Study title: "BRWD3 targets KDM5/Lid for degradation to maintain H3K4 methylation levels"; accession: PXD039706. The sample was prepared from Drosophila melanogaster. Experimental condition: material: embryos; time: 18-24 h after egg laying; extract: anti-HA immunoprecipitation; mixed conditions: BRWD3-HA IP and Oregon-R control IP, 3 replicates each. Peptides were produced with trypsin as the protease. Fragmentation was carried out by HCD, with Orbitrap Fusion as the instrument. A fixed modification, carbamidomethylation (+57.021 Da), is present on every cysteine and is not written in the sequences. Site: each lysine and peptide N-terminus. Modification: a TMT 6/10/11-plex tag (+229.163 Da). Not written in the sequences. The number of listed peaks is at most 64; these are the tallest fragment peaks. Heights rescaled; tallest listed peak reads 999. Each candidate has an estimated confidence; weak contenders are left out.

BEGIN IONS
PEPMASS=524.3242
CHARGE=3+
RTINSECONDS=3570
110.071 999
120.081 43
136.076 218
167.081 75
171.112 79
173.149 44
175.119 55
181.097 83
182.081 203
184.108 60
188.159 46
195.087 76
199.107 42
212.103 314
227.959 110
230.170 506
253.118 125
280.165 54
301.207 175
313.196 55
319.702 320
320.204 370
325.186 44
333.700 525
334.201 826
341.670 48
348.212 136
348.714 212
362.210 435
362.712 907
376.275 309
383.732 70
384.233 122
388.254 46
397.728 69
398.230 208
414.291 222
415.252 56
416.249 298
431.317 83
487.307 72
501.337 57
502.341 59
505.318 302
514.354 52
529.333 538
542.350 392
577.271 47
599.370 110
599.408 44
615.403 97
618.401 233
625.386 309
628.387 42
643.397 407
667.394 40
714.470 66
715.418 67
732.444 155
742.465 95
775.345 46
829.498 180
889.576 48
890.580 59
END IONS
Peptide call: ALQTVPNIEK (confidence 99%)
Modified residues: only the fixed ones; Formula: C65[13C]8H125N15[15N]2O20; Theoretical neutral mass: 1569.9496 Da; Precursor mass error: +0.8 ppm; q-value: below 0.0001; Species: Drosophila melanogaster; Residues whose order the peaks leave open: none
Annotated peaks: whole tag 230.170 | b1+ 301.207 | int PNI 325.186 | y1+ 376.275 | b2+ 414.291 | y5++ 415.252 | y2-H2O+ 487.307 | y2+ 505.318 | a3+ 514.354 | b3+ 542.350 | a4+ 615.403 | y3+ 618.401 | b4-H2O+ 625.386 | b4+ 643.397 | a5+ 714.470 | y4-NH3+ 715.418 | y4+ 732.444 | b5+ 742.465 | y5+ 829.498